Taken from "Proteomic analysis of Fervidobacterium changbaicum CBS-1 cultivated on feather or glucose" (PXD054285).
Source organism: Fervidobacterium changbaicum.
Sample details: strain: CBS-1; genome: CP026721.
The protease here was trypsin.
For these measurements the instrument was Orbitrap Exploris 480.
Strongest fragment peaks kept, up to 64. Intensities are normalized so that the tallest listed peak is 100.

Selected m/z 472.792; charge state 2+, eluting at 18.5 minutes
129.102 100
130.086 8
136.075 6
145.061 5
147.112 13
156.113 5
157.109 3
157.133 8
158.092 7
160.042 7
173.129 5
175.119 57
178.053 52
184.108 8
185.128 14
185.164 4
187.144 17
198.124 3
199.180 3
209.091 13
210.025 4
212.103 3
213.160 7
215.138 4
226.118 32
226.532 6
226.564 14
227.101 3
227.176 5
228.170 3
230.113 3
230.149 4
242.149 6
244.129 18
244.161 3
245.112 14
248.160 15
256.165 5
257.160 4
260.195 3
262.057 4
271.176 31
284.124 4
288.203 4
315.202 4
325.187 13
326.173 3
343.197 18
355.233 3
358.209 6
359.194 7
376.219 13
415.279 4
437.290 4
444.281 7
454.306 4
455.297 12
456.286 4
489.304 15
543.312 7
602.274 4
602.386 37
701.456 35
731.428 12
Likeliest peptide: DKVIIQTK
Reliability: 99%
Not ruled out: -
Elemental formula: C42H77N11O13 | Share of listed intensity explained: 47% | Cleavages seen: 7 of 7 | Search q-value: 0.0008 | Source protein: Aldo/keto reductase (CBS1_06085, A0ABX5QT99) | Organism: Fervidobacterium changbaicum
Labelled peaks: 129.102 = y1-H2O, 130.086 = y1-NH3, 147.112 = y1, 226.118 = b2-H2O, 227.101 = b2-NH3, 230.149 = y2-H2O, 244.129 = b2, 248.160 = y2, 315.202 = a3, 325.187 = b3-H2O, 326.173 = b3-NH3, 343.197 = b3, 355.233 = int IIQ, 358.209 = y3-H2O, 359.194 = y3-NH3, 376.219 = y3, 415.279 = y7²⁺, 456.286 = b4, 489.304 = y4, 602.386 = y5, 701.456 = y6